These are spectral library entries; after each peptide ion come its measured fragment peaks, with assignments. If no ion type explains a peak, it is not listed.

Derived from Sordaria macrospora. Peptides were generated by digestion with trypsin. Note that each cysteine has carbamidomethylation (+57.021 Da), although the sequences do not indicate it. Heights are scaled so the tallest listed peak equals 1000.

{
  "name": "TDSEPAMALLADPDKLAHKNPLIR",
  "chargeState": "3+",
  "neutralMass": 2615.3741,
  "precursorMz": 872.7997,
  "mz_values": [189.09,199.07,217.08,286.10,300.14,304.11,341.18,371.18,415.15,433.16,484.26,498.34,583.24,595.38,597.34,612.38,740.48,758.93,794.45,851.00,877.54,907.54,943.06,948.58,1008.57,1061.65,1092.61,1189.73,1401.84,1516.83],
  "intensity_values": [105,83,442,204,91,175,39,198,194,99,147,107,39,35,83,163,111,41,134,138,168,107,135,96,65,94,82,69,1000,48],
  "assignment": ["a2","b2-H2O","b2","b3-H2O","internal PAM","b3","internal PDK","internal PAMA","b4-H2O","b4","internal PAMAL","y4","b6-H2O","y10^2","internal PAMALL","y5","y6","y13^2","y14^2","y15^2","y7","y16^2","y17^2","y8","y18^2","y9","y20^2","y10","y12","y13"]
}
Confidence: confident, 99%

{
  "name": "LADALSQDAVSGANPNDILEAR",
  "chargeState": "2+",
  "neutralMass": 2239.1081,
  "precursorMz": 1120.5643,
  "mz_values": [175.12,185.13,187.07,246.16,258.11,300.15,331.12,343.20,371.19,375.20,402.16,440.21,456.28,484.28,488.28,553.30,571.31,601.37,681.35,699.37,716.39,796.38,814.39,830.44,867.42,885.43,927.49,966.49,984.50,1024.51,1041.53,1112.57,1169.59,1238.61,1239.60,1256.62,1355.69,1426.73,1541.75,1651.81,1652.78,1669.81,1738.84,1739.83,1756.84],
  "intensity_values": [53,29,17,119,39,135,24,49,154,73,26,48,53,65,90,26,24,159,18,33,34,30,55,21,59,49,512,30,39,38,267,113,396,20,31,1000,308,260,234,18,41,95,20,24,298],
  "assignment": ["y1","b2","internal AD","y2","internal ADA","b3","internal SQD","a4","b4","y3","internal SQDA","internal PNDI","a5","b5","y4","b6-H2O","b6","y5","b7-H2O","b7","y6","b8-H2O","b8","y7","b9-H2O","b9","y8","b10-H2O","b10","y9-NH3","y9","y10","y11","y12-H2O","y12-NH3","y12","y13","y14","y15","y16-H2O","y16-NH3","y16","y17-H2O","y17-NH3","y17"]
}
Confidence: confident, 99%

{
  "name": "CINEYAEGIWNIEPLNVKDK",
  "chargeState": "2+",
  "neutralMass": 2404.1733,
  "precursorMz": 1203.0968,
  "mz_values": [226.08,244.09,246.13,262.14,274.12,325.19,357.18,388.16,390.23,407.16,424.25,478.19,489.21,489.30,500.18,517.21,552.35,603.35,652.27,663.25,667.37,680.27,734.28,751.30,795.47,796.45,813.48,880.35,920.34,924.52,937.37,942.53,1033.43,1050.46,1055.61,1152.61,1169.66,1194.57,1195.07,1338.69,1355.72,1446.62,1463.66,1508.80,1525.84,1637.85,1654.88,1725.91,1888.98,2132.05],
  "intensity_values": [35,136,287,79,134,64,28,169,143,142,77,31,41,71,56,290,52,128,61,54,73,116,46,76,25,57,1000,83,47,163,108,323,66,79,147,54,346,33,68,105,758,33,37,60,400,57,230,265,160,86],
  "assignment": ["internal NE-H2O","internal NE","a2","y2","b2","internal PLN","internal INE","b3","y3","internal NEY","internal PLNV","internal NEYA","a4","y4","b4-NH3","b4","internal PLNVK","y5","a5","b5-NH3","internal PLNVKD","b5","b6-NH3","b6","y7-H2O","y7-NH3","y7","b7","b8-NH3","y8-H2O","b8","y8","b9-NH3","b9","y9","y10-NH3","y10","p-NH3^2","p-NH3^2 M+1","y11-NH3","y11","b12-NH3","b12","y13-NH3","y13","y14-NH3","y14","y15","y16","y18"]
}
Confidence: confident, 99%